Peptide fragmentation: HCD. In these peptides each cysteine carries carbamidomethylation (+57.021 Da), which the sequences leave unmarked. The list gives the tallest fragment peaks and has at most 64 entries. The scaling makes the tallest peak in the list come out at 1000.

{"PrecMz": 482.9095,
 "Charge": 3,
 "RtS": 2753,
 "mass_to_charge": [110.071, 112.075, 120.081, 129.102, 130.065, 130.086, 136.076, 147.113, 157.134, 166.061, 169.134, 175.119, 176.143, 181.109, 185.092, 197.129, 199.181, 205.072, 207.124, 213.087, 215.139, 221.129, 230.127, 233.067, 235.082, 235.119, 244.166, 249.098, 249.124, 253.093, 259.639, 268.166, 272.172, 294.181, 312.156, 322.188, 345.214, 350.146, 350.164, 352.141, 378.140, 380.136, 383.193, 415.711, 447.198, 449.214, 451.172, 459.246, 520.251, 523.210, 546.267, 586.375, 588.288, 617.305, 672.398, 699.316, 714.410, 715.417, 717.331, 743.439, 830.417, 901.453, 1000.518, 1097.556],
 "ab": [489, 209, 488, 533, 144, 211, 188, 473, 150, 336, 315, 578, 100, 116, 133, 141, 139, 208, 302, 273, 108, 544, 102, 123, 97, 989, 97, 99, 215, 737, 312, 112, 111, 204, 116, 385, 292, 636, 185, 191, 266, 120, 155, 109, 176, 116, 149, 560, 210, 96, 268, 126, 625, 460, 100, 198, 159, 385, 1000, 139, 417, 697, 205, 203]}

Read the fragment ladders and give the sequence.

In neutral form, the 3+ precursor at m/z 482.9095 has a mass of 1445.707 Da.

y series, reading in from the C-terminus, initial value water plus a proton (19.018):
y1 175.119: +156.101 = R
y2 322.188: +147.069 = F
y3 459.246: +137.058 = H
y4 588.288: +129.042 = E
y5 717.331: +129.043 = E
y6 830.417: +113.086 = L/I
y7 901.453: +71.036 = A
y8 1000.518: +99.065 = V
Gap between the last y ion and the whole peptide (MH+): 446.20 = a stretch of undetermined residues

With a proton (1.007) as the starting point, the b ladder from the N-terminus reads:
b2 235.119: +234.112 = a gap, perhaps A + Y, or F + S, or H + P
b3 350.146: +115.027 = D
b4 447.198: +97.052 = P
b5 546.267: +99.069 = V
b6 617.305: +71.038 = A

Combined: [234.112]DPVALEEHFR. These steps give only the mass of each gap. Any L could be I.

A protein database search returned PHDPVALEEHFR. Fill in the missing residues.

The gap of 234.112 is PH, calculated 234.112.
The peptide's calculated mass is 1445.705 Da.

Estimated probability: 99%
Interpreted peaks: 110.071: H immonium; 120.081: F immonium; 169.134: int. PV-CO; 175.119: y1; 185.092: int. DP-CO; 197.129: int. PV; 207.124: a2; 213.087: int. DP; 230.127: y3++; 235.119: b2; 253.093: int. HD; 268.166: int. PVA; 312.156: int. DPV; 322.188: y2; 350.146: b3; 350.164: y5-H2O++; 383.193: int. DPVA; 415.711: y6++; 447.198: b4; 449.214: int. HDPV; 459.246: y3; 546.267: b5; 588.288: y4; 617.305: b6; 699.316: y5-H2O; 717.331: y5; 830.417: y6; 901.453: y7; 1000.518: y8